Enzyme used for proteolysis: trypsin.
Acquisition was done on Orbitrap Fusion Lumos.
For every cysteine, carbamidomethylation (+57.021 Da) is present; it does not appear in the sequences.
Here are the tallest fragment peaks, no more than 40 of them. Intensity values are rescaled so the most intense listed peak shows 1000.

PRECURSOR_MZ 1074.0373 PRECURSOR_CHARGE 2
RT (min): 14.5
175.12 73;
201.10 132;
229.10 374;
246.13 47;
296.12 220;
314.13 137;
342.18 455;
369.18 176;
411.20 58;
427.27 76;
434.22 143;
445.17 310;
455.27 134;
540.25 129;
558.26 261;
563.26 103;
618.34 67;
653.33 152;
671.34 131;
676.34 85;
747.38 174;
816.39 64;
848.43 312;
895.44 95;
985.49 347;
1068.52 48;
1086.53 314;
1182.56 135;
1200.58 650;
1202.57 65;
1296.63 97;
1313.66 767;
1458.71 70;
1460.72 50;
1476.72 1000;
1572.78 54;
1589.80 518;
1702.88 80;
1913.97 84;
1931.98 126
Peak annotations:
- 175.12: y1
- 201.10: PM-CO internal
- 229.10: PM internal
- 296.12: b3-H2O
- 314.13: b3
- 342.18: PML internal
- 434.22: y3
- 445.17: b4
- 455.27: PMLL internal
- 540.25: b5-H2O
- 558.26: b5
- 563.26: y4
- 653.33: b6-H2O
- 671.34: b6
- 676.34: y5
- 747.38: y6
- 816.39: b7-H2O
- 848.43: y7
- 985.49: y8
- 1068.52: y9-H2O
- 1086.53: y9
- 1182.56: y10-H2O
- 1200.58: y10
- 1296.63: y11-NH3
- 1313.66: y11
- 1458.71: y12-H2O
- 1476.72: y12
- 1572.78: y13-NH3
- 1589.80: y13
- 1702.88: y14
- 1913.97: y16-NH3
Match: DTPMLLYLNTHTALEQMR
Confidence in the match: high, 99%
Close rivals: none close
Mods: none
Precursor mass error: +2.3 ppm
Intensity explained: 91%
Cleavages seen: 14 of 17
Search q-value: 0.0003
Order taken from the database: D1-P3, Q16-M17